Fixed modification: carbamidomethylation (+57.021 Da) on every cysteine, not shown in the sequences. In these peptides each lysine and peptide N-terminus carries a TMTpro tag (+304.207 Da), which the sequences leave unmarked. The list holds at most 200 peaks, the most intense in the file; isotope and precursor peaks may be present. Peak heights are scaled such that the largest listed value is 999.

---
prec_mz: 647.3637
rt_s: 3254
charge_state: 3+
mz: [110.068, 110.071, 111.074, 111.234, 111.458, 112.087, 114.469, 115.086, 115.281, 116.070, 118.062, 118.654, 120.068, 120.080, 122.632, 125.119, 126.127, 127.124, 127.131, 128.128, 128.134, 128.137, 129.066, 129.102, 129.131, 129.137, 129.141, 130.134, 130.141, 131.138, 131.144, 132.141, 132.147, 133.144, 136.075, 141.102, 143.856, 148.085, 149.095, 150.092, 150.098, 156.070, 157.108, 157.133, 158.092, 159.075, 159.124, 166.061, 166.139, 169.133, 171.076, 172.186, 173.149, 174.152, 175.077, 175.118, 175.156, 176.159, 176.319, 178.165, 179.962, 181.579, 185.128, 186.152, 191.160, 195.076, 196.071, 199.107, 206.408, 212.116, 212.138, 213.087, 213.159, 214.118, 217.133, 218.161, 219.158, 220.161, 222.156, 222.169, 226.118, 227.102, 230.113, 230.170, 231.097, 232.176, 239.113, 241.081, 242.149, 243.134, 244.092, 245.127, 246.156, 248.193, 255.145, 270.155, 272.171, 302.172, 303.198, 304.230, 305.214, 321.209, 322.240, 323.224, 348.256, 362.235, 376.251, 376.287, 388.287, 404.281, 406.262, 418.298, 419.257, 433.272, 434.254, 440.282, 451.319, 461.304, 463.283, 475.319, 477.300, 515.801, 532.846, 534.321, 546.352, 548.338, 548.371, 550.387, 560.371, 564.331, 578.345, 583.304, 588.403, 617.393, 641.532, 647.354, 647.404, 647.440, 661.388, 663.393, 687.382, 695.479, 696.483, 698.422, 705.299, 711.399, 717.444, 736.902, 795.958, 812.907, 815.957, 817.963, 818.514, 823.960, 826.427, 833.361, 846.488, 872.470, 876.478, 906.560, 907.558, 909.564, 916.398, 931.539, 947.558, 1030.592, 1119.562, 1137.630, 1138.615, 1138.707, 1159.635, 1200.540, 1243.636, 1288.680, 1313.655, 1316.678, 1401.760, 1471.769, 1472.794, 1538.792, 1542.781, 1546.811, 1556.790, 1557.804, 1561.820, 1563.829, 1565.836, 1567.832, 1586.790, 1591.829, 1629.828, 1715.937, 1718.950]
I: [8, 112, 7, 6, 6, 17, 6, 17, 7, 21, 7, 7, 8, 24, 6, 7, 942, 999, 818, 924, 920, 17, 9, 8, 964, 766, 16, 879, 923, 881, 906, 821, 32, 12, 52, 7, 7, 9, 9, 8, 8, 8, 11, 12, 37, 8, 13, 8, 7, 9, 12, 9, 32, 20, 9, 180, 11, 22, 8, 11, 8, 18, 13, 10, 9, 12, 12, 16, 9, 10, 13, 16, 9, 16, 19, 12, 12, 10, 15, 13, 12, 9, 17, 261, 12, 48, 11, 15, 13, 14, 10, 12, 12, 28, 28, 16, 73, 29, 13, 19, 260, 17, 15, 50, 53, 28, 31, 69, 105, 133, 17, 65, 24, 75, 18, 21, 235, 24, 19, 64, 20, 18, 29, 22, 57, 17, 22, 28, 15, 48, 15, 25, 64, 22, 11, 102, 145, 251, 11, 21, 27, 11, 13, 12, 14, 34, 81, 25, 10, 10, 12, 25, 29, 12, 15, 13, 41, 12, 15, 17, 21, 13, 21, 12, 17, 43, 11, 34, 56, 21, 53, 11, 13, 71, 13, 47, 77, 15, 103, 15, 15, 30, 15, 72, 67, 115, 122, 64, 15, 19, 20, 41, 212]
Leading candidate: VALEEM[+15.9949]ENKPR
Confidence: confident, 99%
Next best: none in contention
Matched intensity: 73%
Cleavages seen: 9 of 10
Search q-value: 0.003
Taxon: Mus musculus
Measured neutral mass: 1939.069 Da
Fragment ions:
127.12  tag reporter
129.13  tag reporter
126.13  tag reporter
128.13  tag reporter
130.14  tag reporter
128.13  tag reporter
131.14  tag reporter
131.14  tag reporter
130.13  tag reporter
132.14  tag reporter
127.13  tag reporter
129.14  tag reporter
305.21  tag ion
175.12  y1
404.28  b1
1472.79  y10-CH4SO
717.44  b4
1401.76  y9-CH4SO
272.17  y2
1288.68  y8-CH4SO
376.29  a1
475.32  b2
588.40  b3
1159.64  y7-CH4SO
1030.59  y6-CH4SO
846.49  b5
158.09  y1-NH3
132.15  tag reporter
818.51  y4
255.15  y2-NH3
947.56  y5
112.09  immonium R-NH3
128.14  tag reporter
129.14  tag reporter
133.14  tag reporter
157.11  y1-H2O

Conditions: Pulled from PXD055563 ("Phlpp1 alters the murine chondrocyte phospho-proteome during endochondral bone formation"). The sample analysed here came from Mus musculus. Conditions of this sample: material: chondrocytes; extract: total protein (unenriched); fraction: 12. Digestion protease: trypsin. These spectra were measured on Orbitrap Fusion Lumos.